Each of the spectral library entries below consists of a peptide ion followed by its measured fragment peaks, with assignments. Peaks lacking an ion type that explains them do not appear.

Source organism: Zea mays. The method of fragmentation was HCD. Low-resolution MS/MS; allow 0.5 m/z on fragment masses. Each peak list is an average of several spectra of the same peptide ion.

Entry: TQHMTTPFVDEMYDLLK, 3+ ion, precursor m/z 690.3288
147.20  24 (y1)
367.26  25 (b3)
373.30  25 (y3)
488.35  19 (y4)
498.34  18 (b4)
599.37  15 (b5)
651.44  65 (y5)
652.45  15 (y5 isotope)
682.43  38 (b6-H2O)
683.46  11 (b6-H2O isotope)
700.43  42 (b6)
701.52  20 (b6 isotope)
782.56  47 (y6)
783.63  14 (y6 isotope)
911.53  38 (y7)
912.53  13 (y7 isotope)
944.52  49 (b8)
1026.60  100 (y8)
1027.58  34 (y8 isotope)
1125.60  31 (y9)
1126.50  17 (y9 isotope)
Est. probability: 99%

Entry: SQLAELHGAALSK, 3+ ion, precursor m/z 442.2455
147.14  43 (y1)
216.15  73 (b2)
234.20  45 (y2)
311.24  10 (b3-H2O)
342.27  33 (y7++)
347.27  11 (y3)
383.29  9 (b4-NH3)
418.36  8 (y4)
454.49  15 (b9++ or y9-H2O++)
463.50  9 (y9++)
499.05  29 (y10++)
529.43  100 (b5)
530.43  15 (b5 isotope)
546.42  60 (y6 or b11++)
555.51  16 (y11++)
683.48  42 (y7)
684.46  15 (y7 isotope)
796.62  14 (y8)
Est. probability: 99%

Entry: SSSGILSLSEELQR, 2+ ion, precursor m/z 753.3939
147.15  26 (a2)
157.16  9 (b2-H2O or y1-H2O)
175.11  22 (b2 or y1)
244.19  11 (b3-H2O)
286.25  7 (y2-NH3)
301.18  31 (b4-H2O)
303.27  13 (y2)
319.18  14 (b4)
404.28  21 (a5)
414.26  12 (b5-H2O)
416.30  14 (y3)
432.31  12 (b5)
527.36  9 (b6-H2O or y4-H2O)
528.39  10 (y4-NH3 or b6-NH3)
545.39  17 (y4 or b6)
674.45  15 (y5)
761.47  59 (y6)
762.47  15 (y6 isotope)
874.60  39 (y7)
875.55  13 (y7 isotope)
961.58  100 (y8)
962.58  35 (y8 isotope)
1074.64  98 (y9)
1075.66  33 (y9 isotope)
1187.78  8 (y10)
1244.71  8 (y11)
Est. probability: 99%

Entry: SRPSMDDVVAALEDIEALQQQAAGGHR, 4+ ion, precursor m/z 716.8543
227.18  12 (b2-NH3)
369.25  7 (y3)
426.33  23 (y4)
497.33  19 (y5)
568.45  28 (y6)
696.47  23 (y7)
789.42  100 (b7)
790.40  34 (b7 isotope)
812.15  28 (y15++)
824.52  34 (y8)
825.51  18 (y8 isotope)
888.48  89 (b8)
889.48  46 (b8 isotope)
903.91  15 (y17++)
935.54  10 (y9-NH3)
952.54  39 (y9)
953.54  24 (y9 isotope)
959.56  12 (a9)
987.55  22 (b9)
988.66  16 (b9 isotope)
1030.60  7 (a10)
1058.59  12 (b10)
1059.62  7 (b10 isotope)
1065.63  24 (y10)
1066.64  17 (y10 isotope)
1119.67  5 (y11-NH3)
1129.60  17 (b11)
1136.67  24 (y11)
1137.63  21 (y11 isotope)
1265.71  23 (y12)
1266.67  15 (y12 isotope)
1493.85  5 (y14)
Est. probability: 99%

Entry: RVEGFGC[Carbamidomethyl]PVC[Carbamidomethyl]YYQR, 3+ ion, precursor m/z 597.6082
136.04  12 (immonium Y)
385.30  7 (b3)
403.91  4 (b7++)
466.32  15 (y3)
561.39  9 (a5)
589.41  28 (b5)
590.40  6 (b5 isotope)
629.42  29 (y4)
646.43  37 (b6)
789.44  100 (y5)
790.46  33 (y5 isotope)
806.44  67 (b7)
807.45  22 (b7 isotope)
888.49  20 (y6)
889.52  6 (y6 isotope)
903.53  12 (b8)
985.53  59 (y7)
986.52  21 (y7 isotope)
Est. probability: 99%